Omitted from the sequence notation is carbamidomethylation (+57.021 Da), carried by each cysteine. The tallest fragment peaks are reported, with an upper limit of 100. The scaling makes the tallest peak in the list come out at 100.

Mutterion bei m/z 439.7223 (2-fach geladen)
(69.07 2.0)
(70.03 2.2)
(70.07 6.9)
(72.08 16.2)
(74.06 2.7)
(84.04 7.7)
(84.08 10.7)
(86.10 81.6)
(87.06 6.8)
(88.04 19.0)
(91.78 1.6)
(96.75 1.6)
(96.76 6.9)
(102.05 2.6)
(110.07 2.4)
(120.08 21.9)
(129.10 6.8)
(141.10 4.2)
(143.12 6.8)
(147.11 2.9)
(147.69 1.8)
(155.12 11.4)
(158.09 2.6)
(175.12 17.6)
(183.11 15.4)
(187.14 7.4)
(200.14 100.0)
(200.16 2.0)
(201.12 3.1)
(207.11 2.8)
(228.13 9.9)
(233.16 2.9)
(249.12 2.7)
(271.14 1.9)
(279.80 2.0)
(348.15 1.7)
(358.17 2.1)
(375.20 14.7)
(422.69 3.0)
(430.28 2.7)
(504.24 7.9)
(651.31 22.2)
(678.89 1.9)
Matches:
- NIFEAER	0.95
Mods: none | Calculated mass: 877.4294 Da | Explained intensity: 66% | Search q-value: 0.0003 | Protein: Peroxisomal 2,4-dienoyl-CoA reductase [(3E)-enoyl-CoA-producing] (TRIADDRAFT_31628, B3S9I0) | Residues: 274-280 | Neutral mass: 877.430 Da | Order not shown by the fragments: N1-I2, A5-E6
What each peak is:
mz,ion
84.04,imm(E-H2O)
86.10,imm(L/I)
87.06,a1
102.05,imm(E)
120.08,imm(F)
158.09,y1-NH3
175.12,y1
200.14,a2
228.13,b2
348.15,int(FEA)
358.17,b3-NH3
375.20,b3
504.24,b4
651.31,y5

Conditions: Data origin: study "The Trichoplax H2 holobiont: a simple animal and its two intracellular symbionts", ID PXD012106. The sample was obtained from Trichoplax sp. H2. Peptides were generated by digestion with trypsin. Spectra from Q Exactive, fragmentation method HCD.